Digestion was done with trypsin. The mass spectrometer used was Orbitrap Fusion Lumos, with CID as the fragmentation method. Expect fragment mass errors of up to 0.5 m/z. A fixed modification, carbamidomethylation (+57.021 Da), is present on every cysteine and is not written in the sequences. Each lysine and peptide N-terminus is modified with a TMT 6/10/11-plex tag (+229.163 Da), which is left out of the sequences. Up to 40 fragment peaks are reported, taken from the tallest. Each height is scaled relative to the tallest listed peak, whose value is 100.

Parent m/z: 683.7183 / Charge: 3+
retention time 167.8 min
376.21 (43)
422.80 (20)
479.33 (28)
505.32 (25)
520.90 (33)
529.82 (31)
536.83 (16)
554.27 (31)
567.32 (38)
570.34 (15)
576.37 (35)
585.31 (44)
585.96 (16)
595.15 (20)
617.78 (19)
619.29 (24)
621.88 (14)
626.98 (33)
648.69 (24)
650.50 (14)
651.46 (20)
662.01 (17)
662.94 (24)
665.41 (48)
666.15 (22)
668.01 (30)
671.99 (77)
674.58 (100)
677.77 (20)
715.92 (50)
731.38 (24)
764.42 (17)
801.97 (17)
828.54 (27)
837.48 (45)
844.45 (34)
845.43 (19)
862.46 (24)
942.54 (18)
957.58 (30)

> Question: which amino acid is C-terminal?
The residue is lysine (K).

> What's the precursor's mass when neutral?
In daltons, 2048.133, from (m/z − 1.00728) × 3.

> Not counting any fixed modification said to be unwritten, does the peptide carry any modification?
No, there is none to report.

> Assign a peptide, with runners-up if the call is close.
TSSLLILTENENEK, almost certain

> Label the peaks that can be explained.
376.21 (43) [y1+]
422.80 (20) [?]
479.33 (28) [b7++]
505.32 (25) [y2+ or b3+]
520.90 (33) [b8-H2O++]
529.82 (31) [b8++]
536.83 (16) [?]
554.27 (31) [?]
567.32 (38) [?]
570.34 (15) [?]
576.37 (35) [?]
585.31 (44) [b9-H2O++]
585.96 (16) [?]
595.15 (20) [?]
617.78 (19) [?]
619.29 (24) [y3+]
621.88 (14) [?]
626.98 (33) [?]
648.69 (24) [?]
650.50 (14) [?]
651.46 (20) [?]
662.01 (17) [?]
662.94 (24) [?]
665.41 (48) [?]
666.15 (22) [?]
668.01 (30) [?]
671.99 (77) [?]
674.58 (100) [?]
677.77 (20) [p-H2O+++]
715.92 (50) [b11++]
731.38 (24) [b5+]
764.42 (17) [?]
801.97 (17) [?]
828.54 (27) [b13-H2O++]
837.48 (45) [b13++]
844.45 (34) [b6+]
845.43 (19) [b6+ iso1]
862.46 (24) [y5+]
942.54 (18) [?]
957.58 (30) [b7+]

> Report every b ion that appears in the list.
b5, b6, b7, b8, b11 and b13.

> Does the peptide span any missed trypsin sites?
Missed sites: 0.

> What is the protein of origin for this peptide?
Serine/threonine-protein kinase MRCK beta (Cdc42bpb, Q7TT49), residues 1190 to 1203.